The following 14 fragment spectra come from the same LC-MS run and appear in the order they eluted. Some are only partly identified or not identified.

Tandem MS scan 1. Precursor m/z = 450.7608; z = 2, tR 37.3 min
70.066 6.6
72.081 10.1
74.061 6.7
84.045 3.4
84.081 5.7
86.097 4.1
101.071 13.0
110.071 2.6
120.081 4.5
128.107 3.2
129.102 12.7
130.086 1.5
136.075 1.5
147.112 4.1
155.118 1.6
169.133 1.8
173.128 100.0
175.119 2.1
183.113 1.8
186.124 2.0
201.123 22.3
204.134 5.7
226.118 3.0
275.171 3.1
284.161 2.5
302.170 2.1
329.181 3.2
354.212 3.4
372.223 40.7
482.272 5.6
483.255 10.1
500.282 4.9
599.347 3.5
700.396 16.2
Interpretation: TVTVQPAGK
Assignment confidence: 99%
Calculated mass: 899.5076 Da
Explained intensity: 91%
Backbone bonds with an ion: 7 of 8
Precursor neutral mass: 899.507 Da
What each peak is:
ion	m/z
P immonium	70.07
V immonium	72.08
a1	74.06
Q-NH3 immonium	84.05
K-NH3 immonium	84.08
Q immonium	101.07
y1-H2O	129.10
y1-NH3	130.09
y1	147.11
a2	173.13
b2-H2O	183.11
y2-H2O	186.12
b2	201.12
y2	204.13
int QP	226.12
y3	275.17
b3-H2O	284.16
b3	302.17
int TVQ	329.18
y4-H2O	354.21
y4	372.22
y5-NH3	483.26
y5	500.28
y6	599.35
y7	700.40

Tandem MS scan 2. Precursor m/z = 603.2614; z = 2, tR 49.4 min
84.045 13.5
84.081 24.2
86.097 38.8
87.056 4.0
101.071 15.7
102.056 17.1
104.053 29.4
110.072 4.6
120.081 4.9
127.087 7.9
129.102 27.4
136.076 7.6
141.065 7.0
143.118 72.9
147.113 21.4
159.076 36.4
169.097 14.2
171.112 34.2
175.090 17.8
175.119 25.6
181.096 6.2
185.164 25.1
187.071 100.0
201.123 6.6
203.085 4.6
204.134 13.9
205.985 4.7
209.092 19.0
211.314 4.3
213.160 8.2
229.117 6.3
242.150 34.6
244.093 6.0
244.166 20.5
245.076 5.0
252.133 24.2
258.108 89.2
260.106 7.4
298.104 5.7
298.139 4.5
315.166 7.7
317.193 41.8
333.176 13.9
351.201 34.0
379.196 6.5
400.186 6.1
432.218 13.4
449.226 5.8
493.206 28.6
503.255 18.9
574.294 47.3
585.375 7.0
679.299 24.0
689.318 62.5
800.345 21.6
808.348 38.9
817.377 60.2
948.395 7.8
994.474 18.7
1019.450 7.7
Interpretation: GEAMQDAADAAR
Assignment confidence: 99%
Calculated mass: 1204.5142 Da
Explained intensity: 50%
Backbone bonds with an ion: 9 of 11
Protein match: Malonyltransferase (MT2, I1MZV4)
Precursor neutral mass: 1204.508 Da
What each peak is:
ion	m/z
E-H2O immonium	84.05
Q immonium	101.07
E immonium	102.06
M immonium	104.05
a2	159.08
int AM-CO	175.09
y1	175.12
b2	187.07
int AM	203.09
int QD	244.09
b3	258.11
int MQ	260.11
y3	317.19
y8-H2O++	400.19
y4	432.22
y5	503.26
y6	574.29
y7	689.32
y8-NH3	800.35
y8	817.38
y10	1019.45
Probable co-eluting peptide: EPAVESVC(cam)EGK [z=2] - y1 147.11, y2 204.13, b3 298.14, y3 333.18, y4 493.21, y7 808.35

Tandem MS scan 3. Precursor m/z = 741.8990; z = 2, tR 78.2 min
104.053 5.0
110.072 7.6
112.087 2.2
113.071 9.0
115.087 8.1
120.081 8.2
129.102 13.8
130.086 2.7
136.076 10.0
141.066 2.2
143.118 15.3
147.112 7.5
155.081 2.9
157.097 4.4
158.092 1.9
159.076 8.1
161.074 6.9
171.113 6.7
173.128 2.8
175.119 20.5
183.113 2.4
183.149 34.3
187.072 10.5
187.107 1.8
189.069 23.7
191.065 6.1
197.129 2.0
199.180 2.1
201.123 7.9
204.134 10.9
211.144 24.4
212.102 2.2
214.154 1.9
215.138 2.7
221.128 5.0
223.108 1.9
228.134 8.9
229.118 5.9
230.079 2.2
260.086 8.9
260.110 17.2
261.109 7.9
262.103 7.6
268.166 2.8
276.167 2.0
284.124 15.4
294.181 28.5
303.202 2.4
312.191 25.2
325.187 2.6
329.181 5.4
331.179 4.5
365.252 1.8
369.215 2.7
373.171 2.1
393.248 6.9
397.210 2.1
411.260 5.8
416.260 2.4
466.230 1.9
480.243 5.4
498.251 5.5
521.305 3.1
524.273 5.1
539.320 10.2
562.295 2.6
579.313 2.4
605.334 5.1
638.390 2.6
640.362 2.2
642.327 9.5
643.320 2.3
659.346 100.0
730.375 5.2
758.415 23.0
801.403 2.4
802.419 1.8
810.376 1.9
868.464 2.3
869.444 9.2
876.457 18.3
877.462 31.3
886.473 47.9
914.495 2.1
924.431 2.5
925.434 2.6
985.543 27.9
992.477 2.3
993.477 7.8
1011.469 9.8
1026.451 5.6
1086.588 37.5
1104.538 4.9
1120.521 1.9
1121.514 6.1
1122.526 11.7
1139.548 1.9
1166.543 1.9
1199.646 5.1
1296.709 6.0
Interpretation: GEPLTVQVPGTQTR
Assignment confidence: 99%
Calculated mass: 1481.7838 Da
Explained intensity: 47%
Backbone bonds with an ion: 10 of 13
Precursor neutral mass: 1481.783 Da
What each peak is:
ion	m/z
R-NH3 immonium	112.09
y1-NH3	158.09
a2	159.08
y1	175.12
b2	187.07
y2	276.17
b3	284.12
int PLT-H2O	294.18
int PLT	312.19
int QVP	325.19
int TVQ	329.18
a4	369.22
b4	397.21
int PLTV	411.26
b5-H2O	480.24
b5	498.25
int PLTVQ	539.32
y5	562.30
b6-H2O	579.31
int PLTVQV	638.39
y6-NH3	642.33
y6	659.35
y7	758.42
y8-H2O	868.46
y8-NH3	869.44
y8	886.47
y9	985.54
y10	1086.59

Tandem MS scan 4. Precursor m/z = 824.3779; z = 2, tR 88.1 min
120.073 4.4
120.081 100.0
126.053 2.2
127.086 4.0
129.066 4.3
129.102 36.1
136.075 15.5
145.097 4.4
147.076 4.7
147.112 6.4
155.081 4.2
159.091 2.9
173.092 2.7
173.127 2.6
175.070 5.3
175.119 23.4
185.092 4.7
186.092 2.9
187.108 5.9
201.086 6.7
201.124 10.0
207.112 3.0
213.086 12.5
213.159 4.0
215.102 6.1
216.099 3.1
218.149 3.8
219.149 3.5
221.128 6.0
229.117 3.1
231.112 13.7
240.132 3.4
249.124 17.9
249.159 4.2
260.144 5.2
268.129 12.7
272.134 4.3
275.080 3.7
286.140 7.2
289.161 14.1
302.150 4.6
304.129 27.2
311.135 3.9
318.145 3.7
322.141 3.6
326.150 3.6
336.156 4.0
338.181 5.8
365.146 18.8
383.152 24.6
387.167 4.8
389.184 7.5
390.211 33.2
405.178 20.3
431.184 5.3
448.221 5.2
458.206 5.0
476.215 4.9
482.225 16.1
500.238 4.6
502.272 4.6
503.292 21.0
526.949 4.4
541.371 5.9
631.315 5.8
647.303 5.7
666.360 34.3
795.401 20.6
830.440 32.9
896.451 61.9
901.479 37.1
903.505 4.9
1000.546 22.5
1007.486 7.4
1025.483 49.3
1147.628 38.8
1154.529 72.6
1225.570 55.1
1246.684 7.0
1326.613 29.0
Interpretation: SSFTAEETEYLTNR
Assignment confidence: 99%
Calculated mass: 1646.7424 Da
Explained intensity: 61%
Backbone bonds with an ion: 12 of 13
Precursor neutral mass: 1646.741 Da
What each peak is:
ion	m/z
F immonium	120.08
Y immonium	136.08
int TA-CO	145.10
a2	147.08
int TA-H2O	155.08
int TA	173.09
b2	175.07
y1	175.12
int AE	201.09
int TN	216.10
int FT-CO	221.13
int FT-H2O	231.11
int FT	249.12
y2-NH3	272.13
y2	289.16
b3-H2O	304.13
int SFT-H2O	318.15
b3	322.14
int SFT	336.16
y3	390.21
b4-H2O	405.18
b5-H2O	476.22
y4	503.29
y5	666.36
y6	795.40
y7	896.45
y8-H2O	1007.49
y8	1025.48
y9	1154.53
y10	1225.57
y11	1326.61

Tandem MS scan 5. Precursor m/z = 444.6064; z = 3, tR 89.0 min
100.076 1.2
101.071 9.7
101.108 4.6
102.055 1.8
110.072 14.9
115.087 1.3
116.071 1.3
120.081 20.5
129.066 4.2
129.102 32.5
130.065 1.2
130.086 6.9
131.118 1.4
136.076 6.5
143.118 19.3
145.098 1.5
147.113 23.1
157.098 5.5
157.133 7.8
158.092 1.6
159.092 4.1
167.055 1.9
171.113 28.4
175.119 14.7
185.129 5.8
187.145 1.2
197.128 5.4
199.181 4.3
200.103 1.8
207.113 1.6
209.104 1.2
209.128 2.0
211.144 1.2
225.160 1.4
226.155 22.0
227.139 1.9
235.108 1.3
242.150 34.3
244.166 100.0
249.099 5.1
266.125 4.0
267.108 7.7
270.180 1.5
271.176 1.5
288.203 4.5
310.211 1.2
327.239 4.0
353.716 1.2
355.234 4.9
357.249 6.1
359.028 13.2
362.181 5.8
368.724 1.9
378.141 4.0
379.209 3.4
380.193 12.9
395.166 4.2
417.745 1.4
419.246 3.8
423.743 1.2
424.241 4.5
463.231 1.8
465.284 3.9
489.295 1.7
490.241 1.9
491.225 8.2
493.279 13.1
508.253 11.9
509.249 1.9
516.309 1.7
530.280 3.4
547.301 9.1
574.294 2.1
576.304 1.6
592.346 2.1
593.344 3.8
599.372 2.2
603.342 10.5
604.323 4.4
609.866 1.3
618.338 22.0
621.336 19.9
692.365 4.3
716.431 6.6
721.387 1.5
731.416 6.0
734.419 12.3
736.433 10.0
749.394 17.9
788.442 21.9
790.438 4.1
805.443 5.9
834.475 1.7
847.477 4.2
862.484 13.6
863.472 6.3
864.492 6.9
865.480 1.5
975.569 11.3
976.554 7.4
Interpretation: LGALLQHEIIPK
Assignment confidence: 99%
Calculated mass: 1330.7973 Da
Explained intensity: 56%
Backbone bonds with an ion: 11 of 11
Precursor neutral mass: 1330.797 Da
What each peak is:
ion	m/z
Q immonium	101.07
K immonium	101.11
E immonium	102.06
H immonium	110.07
y1-H2O	129.10
y1-NH3	130.09
a2	143.12
y1	147.11
b2	171.11
y2-H2O	226.16
y2-NH3	227.14
b3	242.15
y2	244.17
a4	327.24
b4	355.23
y3	357.25
int HEI-H2O	362.18
y6++	368.72
int LQH	379.21
int HEI	380.19
int QHE	395.17
y7-H2O++	423.74
y7-NH3++	424.24
y8++	489.30
int HEII	493.28
int LQHE	508.25
b11++	593.34
y5	599.37
y11++	609.87
y6	736.43
y7-NH3	847.48
b8	862.48
y7	864.49
b9	975.57
Probable co-eluting peptide: VGLAQMLR [z=2] - b2 157.10, y1 175.12, b3 270.18, y2 288.20, y3 419.25, y4 547.30, y5 618.34, y7 788.44

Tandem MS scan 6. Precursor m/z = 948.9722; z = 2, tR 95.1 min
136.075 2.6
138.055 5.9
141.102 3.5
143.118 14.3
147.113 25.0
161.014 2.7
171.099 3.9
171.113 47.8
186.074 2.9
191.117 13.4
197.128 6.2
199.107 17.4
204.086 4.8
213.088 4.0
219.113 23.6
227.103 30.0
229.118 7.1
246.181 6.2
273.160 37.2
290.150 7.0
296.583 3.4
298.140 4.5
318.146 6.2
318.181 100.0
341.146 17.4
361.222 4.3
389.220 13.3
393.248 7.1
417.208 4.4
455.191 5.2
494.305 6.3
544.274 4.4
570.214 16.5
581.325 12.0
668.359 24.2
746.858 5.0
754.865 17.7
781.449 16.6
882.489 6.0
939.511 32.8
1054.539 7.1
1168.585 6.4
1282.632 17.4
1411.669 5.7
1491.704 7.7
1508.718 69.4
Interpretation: VAFAPENNDGTLSSTFVK
Assignment confidence: 99%
Calculated mass: 1895.9265 Da
Explained intensity: 84%
Backbone bonds with an ion: 15 of 17
Protein match: FAS1 domain-containing protein (LOC100814766, I1KYK0)
Precursor neutral mass: 1895.930 Da
What each peak is:
ion	m/z
a2	143.12
y1	147.11
b2	171.11
int AF-CO	191.12
int PE-CO	199.11
int AF	219.11
int PE	227.10
y2	246.18
int AFA	290.15
int APE	298.14
b3	318.18
int PEN	341.15
a4	361.22
b4	389.22
y3	393.25
int PENN	455.19
int PENND	570.21
y5	581.33
y6	668.36
y14++	754.87
y7	781.45
y8	882.49
y9	939.51
y10	1054.54
y11	1168.59
y12	1282.63
y13	1411.67
y14-NH3	1491.70
y14	1508.72

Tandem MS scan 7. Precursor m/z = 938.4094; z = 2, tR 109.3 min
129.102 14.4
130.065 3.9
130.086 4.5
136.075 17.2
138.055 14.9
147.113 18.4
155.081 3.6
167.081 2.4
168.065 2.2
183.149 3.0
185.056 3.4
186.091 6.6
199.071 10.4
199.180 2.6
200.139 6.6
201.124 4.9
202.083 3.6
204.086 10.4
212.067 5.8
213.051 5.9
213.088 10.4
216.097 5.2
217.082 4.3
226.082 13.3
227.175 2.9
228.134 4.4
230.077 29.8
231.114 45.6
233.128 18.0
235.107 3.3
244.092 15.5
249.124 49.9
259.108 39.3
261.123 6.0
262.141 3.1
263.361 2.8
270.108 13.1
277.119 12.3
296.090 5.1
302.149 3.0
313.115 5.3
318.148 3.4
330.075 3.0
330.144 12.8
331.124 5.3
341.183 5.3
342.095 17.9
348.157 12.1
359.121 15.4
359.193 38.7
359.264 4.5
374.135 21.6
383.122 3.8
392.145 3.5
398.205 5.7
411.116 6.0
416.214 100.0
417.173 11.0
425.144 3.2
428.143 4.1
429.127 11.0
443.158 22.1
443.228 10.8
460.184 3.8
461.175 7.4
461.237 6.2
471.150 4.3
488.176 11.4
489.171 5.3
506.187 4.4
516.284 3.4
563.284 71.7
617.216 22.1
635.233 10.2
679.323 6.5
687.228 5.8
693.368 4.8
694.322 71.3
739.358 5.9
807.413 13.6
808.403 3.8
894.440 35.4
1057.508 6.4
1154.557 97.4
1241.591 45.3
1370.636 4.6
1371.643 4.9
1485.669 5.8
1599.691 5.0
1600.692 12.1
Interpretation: EFDNESPYSIMFGPDK
Assignment confidence: 99%
Calculated mass: 1874.8033 Da
Explained intensity: 76%
Backbone bonds with an ion: 14 of 15
Precursor neutral mass: 1874.804 Da
What each peak is:
ion	m/z
y1-H2O	129.10
y1-NH3	130.09
Y immonium	136.08
y1	147.11
int GP	155.08
int ES-H2O	199.07
int SI	201.12
int DN-CO	202.08
int PD	213.09
int NE-CO	216.10
int ES	217.08
int NE-H2O	226.08
int DN	230.08
int PY-CO	233.13
int NE	244.09
a2	249.12
b2-H2O	259.11
int PY	261.12
y2	262.14
int GPD	270.11
b2	277.12
int FGP	302.15
int NES-H2O	313.12
int SPY-H2O	330.14
int NES	331.12
y3-H2O	341.18
int SPY	348.16
int DNE	359.12
y3	359.19
b3-H2O	374.14
b3	392.15
y4-H2O	398.21
y4	416.21
int PYSI	461.24
b4-H2O	488.18
b4-NH3	489.17
b4	506.19
y5	563.28
b5-H2O	617.22
b5	635.23
y6	694.32
y7	807.41
y8	894.44
y9	1057.51
y10	1154.56
y11	1241.59
y12	1370.64
y12 13C	1371.64
y14	1599.69

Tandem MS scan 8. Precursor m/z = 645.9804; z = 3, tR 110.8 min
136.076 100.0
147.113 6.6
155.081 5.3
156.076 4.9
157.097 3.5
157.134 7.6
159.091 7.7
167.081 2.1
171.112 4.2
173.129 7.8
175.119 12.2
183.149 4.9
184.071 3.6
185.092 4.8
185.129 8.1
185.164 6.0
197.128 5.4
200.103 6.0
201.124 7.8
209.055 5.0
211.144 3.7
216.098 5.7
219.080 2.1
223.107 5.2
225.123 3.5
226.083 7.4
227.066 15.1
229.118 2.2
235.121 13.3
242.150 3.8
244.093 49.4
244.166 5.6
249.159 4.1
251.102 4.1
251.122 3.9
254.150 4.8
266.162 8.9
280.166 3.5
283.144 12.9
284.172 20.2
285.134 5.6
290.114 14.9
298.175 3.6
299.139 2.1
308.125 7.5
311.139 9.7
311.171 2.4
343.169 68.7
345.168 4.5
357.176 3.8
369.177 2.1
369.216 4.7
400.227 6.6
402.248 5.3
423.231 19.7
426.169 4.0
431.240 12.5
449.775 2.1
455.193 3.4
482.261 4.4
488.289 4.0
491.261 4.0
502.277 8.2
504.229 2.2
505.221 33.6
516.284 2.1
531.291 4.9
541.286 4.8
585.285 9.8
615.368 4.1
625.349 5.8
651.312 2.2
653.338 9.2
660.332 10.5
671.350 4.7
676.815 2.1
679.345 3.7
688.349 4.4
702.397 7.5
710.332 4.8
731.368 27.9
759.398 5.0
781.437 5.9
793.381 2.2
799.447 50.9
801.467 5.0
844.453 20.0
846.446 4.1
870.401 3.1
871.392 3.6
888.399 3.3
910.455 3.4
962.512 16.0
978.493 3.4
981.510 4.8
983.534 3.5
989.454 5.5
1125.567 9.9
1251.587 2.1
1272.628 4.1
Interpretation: DQIGSYFYYPSLAFHK
Assignment confidence: 99%
Calculated mass: 1934.9203 Da
Explained intensity: 43%
Backbone bonds with an ion: 11 of 15
Precursor neutral mass: 1934.919 Da
What each peak is:
ion	m/z
Y immonium	136.08
y1	147.11
a2	216.10
b2-H2O	226.08
b2-NH3	227.07
b2	244.09
y2-H2O	266.16
int PSL-H2O	280.17
y2	284.17
int GSY-H2O	290.11
int PSL	298.18
int GSY	308.13
b3	357.18
int PSLA	369.22
y7++	400.23
y3	431.24
int GSYF	455.19
y4	502.28
int PSLAF	516.28
y5	615.37
int PSLAFH	653.34
y6	702.40
y7-H2O	781.44
y7	799.45
y8	962.51
y9	1125.57

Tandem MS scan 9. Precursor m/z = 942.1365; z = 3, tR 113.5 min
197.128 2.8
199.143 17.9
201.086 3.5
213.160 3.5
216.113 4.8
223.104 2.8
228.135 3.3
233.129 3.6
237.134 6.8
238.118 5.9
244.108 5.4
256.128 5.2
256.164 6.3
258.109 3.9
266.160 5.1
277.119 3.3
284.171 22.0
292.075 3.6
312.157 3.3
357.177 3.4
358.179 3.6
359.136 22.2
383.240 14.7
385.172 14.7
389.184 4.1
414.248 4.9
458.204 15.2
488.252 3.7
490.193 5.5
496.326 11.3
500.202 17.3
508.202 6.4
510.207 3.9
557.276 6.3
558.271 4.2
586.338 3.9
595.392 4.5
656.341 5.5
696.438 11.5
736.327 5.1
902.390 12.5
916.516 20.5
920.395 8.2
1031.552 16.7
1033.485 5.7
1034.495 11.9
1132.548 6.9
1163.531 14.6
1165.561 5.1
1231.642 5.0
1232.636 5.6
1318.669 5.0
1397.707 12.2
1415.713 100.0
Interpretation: VVGWDVSYGAEFVPSAEDGYTVIVHK
Assignment confidence: 99%
Calculated mass: 2823.3756 Da
Explained intensity: 80%
Backbone bonds with an ion: 16 of 25
Protein match: CRAL-TRIO domain-containing protein (LOC100794623, I1LNP0)
Precursor neutral mass: 2823.388 Da
What each peak is:
ion	m/z
int VP	197.13
b2	199.14
int AE	201.09
int VI	213.16
int GW-CO	216.11
int VH	237.13
int PSA-H2O	238.12
int GW	244.11
int PSA	256.13
b3	256.16
int GAE	258.11
y2-H2O	266.16
int EF	277.12
y2	284.17
int GWD	359.14
y3	383.24
int PSAE	385.17
int VGWD	458.20
y4	496.33
int PSAED	500.20
b5	557.28
y5	595.39
b6	656.34
y6	696.44
y8	916.52
y9	1031.55
b10	1034.50
b11	1163.53
y11	1231.64
y11 13C	1232.64
y12	1318.67
y13-H2O	1397.71
y13	1415.71

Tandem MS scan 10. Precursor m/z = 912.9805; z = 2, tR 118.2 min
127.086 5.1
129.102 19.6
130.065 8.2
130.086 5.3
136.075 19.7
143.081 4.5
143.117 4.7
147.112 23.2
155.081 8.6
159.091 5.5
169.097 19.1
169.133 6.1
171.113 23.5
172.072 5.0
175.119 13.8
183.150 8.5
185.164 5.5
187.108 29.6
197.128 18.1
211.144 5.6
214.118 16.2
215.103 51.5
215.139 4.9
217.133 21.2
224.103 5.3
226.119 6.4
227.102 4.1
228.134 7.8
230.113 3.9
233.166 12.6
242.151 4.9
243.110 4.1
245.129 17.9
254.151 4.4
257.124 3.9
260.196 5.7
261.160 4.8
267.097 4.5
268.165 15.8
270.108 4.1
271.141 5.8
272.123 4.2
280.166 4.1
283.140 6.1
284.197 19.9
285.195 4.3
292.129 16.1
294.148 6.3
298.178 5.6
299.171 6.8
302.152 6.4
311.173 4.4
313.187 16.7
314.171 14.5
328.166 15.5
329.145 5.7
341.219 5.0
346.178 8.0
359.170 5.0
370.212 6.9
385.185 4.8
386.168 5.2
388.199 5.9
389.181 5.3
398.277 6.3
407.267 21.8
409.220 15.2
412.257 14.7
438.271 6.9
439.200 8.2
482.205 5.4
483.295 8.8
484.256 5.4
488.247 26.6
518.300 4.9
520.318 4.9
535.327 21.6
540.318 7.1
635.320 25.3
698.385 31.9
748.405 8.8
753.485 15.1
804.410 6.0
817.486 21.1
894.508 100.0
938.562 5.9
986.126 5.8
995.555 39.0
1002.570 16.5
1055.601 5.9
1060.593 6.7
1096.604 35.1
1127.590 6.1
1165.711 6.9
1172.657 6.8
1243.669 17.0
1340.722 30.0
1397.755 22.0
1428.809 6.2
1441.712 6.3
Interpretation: VDVNGPFTTPVYQFLK
Assignment confidence: 99%
Calculated mass: 1823.9458 Da
Explained intensity: 51%
Backbone bonds with an ion: 13 of 15
Precursor neutral mass: 1823.946 Da
What each peak is:
ion	m/z
y1-H2O	129.10
y1-NH3	130.09
Y immonium	136.08
y1	147.11
a2	187.11
b2	215.10
y2	260.20
int VNG	271.14
int TPV-H2O	280.17
int TPV	298.18
int GPF	302.15
b3	314.17
int PFT-H2O	328.17
int DVN	329.15
int PFT	346.18
int DVNG	386.17
y3	407.27
int YQF	439.20
int PVYQ	488.25
y4-NH3	518.30
y4	535.33
int PVYQF	635.32
y5	698.39
int PVYQFL	748.41
y7	894.51
y8	995.56
y9	1096.60
y10	1243.67
y11	1340.72
y12	1397.76
Probable co-eluting peptide: VAILGAAGGIGQPLSLLM(ox)K [z=2] - b2 171.11, b3 284.20, y2 294.15, y4 520.32, y7 817.49, y9 1002.57

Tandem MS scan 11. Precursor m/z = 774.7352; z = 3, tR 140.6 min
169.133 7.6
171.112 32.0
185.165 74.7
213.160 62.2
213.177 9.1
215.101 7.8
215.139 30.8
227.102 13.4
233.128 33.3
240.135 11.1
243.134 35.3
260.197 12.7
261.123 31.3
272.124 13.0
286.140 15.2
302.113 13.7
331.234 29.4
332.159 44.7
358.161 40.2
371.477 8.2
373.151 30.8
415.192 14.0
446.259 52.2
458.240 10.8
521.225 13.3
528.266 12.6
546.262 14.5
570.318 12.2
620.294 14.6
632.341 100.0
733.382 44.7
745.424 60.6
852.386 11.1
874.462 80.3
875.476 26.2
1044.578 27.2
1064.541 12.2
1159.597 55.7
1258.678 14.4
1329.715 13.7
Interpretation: LVIEDYPYAVDGLEIWDAIK
Assignment confidence: 99%
Calculated mass: 2321.1831 Da
Explained intensity: 87%
Backbone bonds with an ion: 13 of 19
Precursor neutral mass: 2321.184 Da
What each peak is:
ion	m/z
int AV	171.11
a2	185.17
b2	213.16
int VD	215.10
int IE-CO	215.14
int YP-CO	233.13
int IE	243.13
y2	260.20
int YP	261.12
int VDG	272.12
int AVD	286.14
int WD	302.11
y3	331.23
int PYA	332.16
int IED	358.16
int WDA	373.15
y4	446.26
int IEDY	521.23
b5	570.32
y5	632.34
b6	733.38
y6	745.42
y7	874.46
y9	1044.58
b9	1064.54
y10	1159.60
y11	1258.68
y12	1329.72

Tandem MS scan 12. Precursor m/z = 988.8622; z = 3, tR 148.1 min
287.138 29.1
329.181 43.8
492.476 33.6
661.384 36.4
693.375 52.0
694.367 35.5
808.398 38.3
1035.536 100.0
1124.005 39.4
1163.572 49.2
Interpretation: TLNLYDILDADKLVLTQGAVDYLNQR
Assignment confidence: 60%
Precursor neutral mass: 2963.565 Da
What each peak is:
ion	m/z
int TQG	287.14
b3	329.18
y5	693.38
y6	808.40
y9	1035.54
y10	1163.57

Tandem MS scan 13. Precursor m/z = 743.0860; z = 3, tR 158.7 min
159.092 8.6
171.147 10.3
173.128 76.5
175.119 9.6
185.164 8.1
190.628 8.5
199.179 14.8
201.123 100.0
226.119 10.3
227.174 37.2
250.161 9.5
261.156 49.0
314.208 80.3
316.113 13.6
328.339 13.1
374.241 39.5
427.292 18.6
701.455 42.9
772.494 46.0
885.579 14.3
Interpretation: SLLIVAEDVESDALATLILNK
Assignment confidence: 90%
Calculated mass: 2226.2359 Da
Explained intensity: 87%
Backbone bonds with an ion: 8 of 20
Protein match: Chaperonin CPN60-2, mitochondrial (LOC100820546, I1NHW4)
Precursor neutral mass: 2226.236 Da
What each peak is:
ion	m/z
a2	173.13
int LL-CO	199.18
b2	201.12
int LL	227.17
y2	261.16
b3	314.21
int AED	316.11
y3	374.24
b4	427.29
y6	701.46
y7	772.49
y8	885.58

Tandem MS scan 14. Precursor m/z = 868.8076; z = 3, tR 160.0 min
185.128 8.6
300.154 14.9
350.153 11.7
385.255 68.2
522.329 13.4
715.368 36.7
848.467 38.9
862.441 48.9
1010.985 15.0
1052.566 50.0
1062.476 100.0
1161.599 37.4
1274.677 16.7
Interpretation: LPPTLSIFSNFLLGEIFSQDPLR
Assignment confidence: 90%
Calculated mass: 2603.3999 Da
Explained intensity: 62%
Backbone bonds with an ion: 6 of 22
Protein match: AB hydrolase-1 domain-containing protein (LOC100809126, I1JME3)
Precursor neutral mass: 2603.401 Da
What each peak is:
ion	m/z
int LGE	300.15
y3	385.26
b5	522.33
y6	715.37
y7	862.44
b10-H2O	1052.57
y10	1161.60
y11	1274.68

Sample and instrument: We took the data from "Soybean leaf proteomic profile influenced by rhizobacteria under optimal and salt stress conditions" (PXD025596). Sample origin: Glycine max. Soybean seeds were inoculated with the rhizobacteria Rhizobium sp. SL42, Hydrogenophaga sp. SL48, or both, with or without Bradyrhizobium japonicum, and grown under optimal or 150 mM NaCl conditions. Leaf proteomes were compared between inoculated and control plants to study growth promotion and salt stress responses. Recorded for this sample: material: leaf; setting: growth chamber, vermiculite; time: 28 days after planting. Digestion was done with trypsin. Recorded on Q Exactive HF.